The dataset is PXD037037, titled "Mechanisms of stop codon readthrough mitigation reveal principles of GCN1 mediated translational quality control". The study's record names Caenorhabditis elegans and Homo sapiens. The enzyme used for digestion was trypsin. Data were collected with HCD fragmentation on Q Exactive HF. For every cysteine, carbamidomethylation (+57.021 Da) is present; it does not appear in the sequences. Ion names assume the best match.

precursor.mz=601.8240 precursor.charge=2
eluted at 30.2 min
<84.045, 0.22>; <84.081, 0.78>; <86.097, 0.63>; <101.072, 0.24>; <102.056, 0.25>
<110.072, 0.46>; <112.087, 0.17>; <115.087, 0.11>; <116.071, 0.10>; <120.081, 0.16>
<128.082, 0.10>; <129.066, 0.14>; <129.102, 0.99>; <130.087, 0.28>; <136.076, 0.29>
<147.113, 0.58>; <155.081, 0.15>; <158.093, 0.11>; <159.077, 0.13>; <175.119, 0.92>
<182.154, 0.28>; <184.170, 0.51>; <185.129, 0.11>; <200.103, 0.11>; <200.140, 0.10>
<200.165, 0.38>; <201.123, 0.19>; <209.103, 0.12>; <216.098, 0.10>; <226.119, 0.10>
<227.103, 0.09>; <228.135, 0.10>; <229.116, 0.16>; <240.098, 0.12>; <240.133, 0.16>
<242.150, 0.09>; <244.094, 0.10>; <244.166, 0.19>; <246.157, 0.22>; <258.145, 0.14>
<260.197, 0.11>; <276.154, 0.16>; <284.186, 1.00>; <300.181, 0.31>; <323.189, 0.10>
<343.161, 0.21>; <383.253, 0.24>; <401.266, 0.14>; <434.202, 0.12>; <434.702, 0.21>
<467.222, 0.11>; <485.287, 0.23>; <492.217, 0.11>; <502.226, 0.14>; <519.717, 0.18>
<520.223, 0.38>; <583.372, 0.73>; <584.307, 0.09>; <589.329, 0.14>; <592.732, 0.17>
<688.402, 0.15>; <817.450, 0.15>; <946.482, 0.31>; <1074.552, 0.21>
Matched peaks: y1 +R = 175.119; y2 +A = 246.157; y5 +TIE = 589.329; y6 +V = 688.402; y7 +E = 817.450; y8 +E = 946.482; y9 +Q = 1074.552; y1-NH3 = 158.093; b2-NH3 = 240.133; imm. E-H2O = 84.045; imm. K-NH3 = 84.081; imm. L/I = 86.097; imm. Q = 101.072; imm. E = 102.056; imm. R-NH3 = 112.087
Best hit: KQEEVTIEAR
Confidence: 99%
Not ruled out: none in contention
Formula: C50H87N15O19; Calculated monoisotopic mass: 1201.6303 Da; Precursor mass error: +2.6 ppm; Bond coverage: 7 of 9; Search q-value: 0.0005; Protein's organism: Caenorhabditis elegans; Precursor neutral mass: 1201.633 Da